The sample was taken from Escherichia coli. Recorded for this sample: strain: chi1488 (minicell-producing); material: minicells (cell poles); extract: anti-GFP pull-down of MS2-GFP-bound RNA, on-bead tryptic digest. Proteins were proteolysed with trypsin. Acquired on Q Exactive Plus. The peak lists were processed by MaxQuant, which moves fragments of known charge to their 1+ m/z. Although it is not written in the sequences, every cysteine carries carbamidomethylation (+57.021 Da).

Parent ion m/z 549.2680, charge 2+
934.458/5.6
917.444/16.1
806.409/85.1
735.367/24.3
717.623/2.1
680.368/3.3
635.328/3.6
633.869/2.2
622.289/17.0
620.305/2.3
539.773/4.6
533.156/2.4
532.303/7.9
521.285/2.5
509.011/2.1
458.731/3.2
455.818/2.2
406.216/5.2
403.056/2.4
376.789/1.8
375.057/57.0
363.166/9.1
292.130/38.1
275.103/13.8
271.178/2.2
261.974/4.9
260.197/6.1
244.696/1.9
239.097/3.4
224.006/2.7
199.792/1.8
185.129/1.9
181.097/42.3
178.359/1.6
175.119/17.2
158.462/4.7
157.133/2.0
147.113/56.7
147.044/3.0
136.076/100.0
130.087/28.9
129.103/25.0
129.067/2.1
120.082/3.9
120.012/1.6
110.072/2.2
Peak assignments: 147.11 y1, 406.22 y3, 622.29 y5, 735.37 y6, 806.41 y7, 934.46 y8, 292.13 b2, 363.17 b3, 129.10 y1-H2O, 130.09 y1-NH3, 917.44 y8-NH3, 458.73 y8-H2O 2+, 275.10 b2-NH3, 157.13 internal AL-CO, 185.13 internal AL, 136.08 immonium Y
Ranking:
1) YQALSECVK (99%)
Modified residues: only the fixed ones
Molecular formula: C47H76N12O16S
Mass error: -0.8 ppm
Share of listed intensity explained: 69%
Backbone bonds with an ion: 6 of 8
Species: Escherichia coli
Precursor neutral mass: 1096.521 Da
Residues whose order the peaks leave open: S5-E6, C7-V8